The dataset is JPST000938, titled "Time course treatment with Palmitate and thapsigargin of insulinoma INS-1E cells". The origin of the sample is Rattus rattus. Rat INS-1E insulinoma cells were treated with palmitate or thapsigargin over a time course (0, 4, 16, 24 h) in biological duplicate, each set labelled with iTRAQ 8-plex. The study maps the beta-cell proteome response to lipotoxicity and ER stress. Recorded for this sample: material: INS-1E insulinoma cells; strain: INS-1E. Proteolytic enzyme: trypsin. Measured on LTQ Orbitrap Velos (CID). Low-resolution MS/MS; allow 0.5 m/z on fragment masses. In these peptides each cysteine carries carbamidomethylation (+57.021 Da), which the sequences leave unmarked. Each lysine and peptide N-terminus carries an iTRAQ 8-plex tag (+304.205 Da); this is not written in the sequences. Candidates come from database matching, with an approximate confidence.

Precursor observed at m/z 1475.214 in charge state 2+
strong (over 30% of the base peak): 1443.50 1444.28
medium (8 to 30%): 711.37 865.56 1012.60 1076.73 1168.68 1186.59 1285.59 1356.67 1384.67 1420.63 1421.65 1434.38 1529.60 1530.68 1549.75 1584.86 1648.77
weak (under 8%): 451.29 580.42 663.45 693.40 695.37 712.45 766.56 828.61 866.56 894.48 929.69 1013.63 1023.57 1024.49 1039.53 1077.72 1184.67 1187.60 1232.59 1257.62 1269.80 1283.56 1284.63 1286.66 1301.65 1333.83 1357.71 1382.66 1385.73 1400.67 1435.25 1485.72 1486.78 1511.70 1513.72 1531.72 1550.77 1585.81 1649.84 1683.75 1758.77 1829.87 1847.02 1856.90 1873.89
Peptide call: WGDAGAEYVM(ox)ESTGVFTTM(ox)EK
Estimated probability: 85%
Elemental formula: C115[13C]14H197N29[15N]2O43S2 | Theoretical neutral mass: 2948.4033 Da | Backbone bonds with an ion: 10 of 20 | Protein: Glyceraldehyde-3-phosphate dehydrogenase (Gapdh, E9PTV9) | Location: 61-81 | Order taken from the database: W1-D3, A4-M10, G14-V15, T18-M19
Assigned peaks: [(451.29, "y1"), (580.42, "y2"), (828.61, "y4"), (929.69, "y5"), (1076.73, "y6"), (1232.59, "y8"), (1333.83, "y9"), (1420.63, "y10"), (1549.75, "y11"), (663.45, "b3"), (1400.67, "b10"), (1529.60, "b11"), (1873.89, "b15"), (1382.66, "b10-H2O"), (1511.70, "b11-H2O"), (1077.72, "y6 iso1"), (1421.65, "y10 iso1"), (1530.68, "b11 iso1"), (1550.77, "y11 iso1")]